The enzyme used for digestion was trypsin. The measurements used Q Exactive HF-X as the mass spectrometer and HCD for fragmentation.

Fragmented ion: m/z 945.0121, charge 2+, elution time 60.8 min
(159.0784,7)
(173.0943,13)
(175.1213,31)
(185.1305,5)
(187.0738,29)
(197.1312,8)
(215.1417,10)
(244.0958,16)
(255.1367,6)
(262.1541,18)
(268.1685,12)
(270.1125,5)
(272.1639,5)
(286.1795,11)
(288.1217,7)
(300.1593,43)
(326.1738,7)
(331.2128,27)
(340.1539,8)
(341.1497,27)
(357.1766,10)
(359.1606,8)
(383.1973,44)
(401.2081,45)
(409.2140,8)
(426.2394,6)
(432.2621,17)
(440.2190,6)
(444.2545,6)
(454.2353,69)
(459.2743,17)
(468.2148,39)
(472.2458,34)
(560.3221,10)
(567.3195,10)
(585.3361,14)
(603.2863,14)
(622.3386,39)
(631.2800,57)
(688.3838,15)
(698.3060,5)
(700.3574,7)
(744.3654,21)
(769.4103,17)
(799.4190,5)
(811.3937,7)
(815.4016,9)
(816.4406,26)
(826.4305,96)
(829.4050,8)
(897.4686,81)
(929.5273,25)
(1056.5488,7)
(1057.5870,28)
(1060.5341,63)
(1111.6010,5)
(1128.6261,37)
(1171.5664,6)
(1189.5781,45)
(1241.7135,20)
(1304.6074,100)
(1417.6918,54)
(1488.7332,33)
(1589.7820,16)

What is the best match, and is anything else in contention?
QIDQYLAQLQQQGISR
Conf.: 99%

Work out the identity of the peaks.
y1: 175.12
y2: 262.15
y4: 432.26
y5: 560.32
y6: 688.38
y7: 816.44
y8: 929.53
y9: 1057.59
y10: 1128.63
y11: 1241.71
y7-NH3: 799.42
y10-NH3: 1111.60
b3-NH3: 340.15
b4-NH3: 468.21
b5-NH3: 631.28
b6-NH3: 744.37
b7-NH3: 815.40
b9-NH3: 1056.55

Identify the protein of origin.
Trigger factor (tig, A0AB35FYB7, Leuconostoc gelidum), residues 321 to 336 (other genes whose proteins hold it: 1).

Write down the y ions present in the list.
y1, y2, y4, y5, y6, y7, y8, y9, y10 and y11.

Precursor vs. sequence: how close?
The m/z calculates to 944.9974, so the error is +15.5 ppm.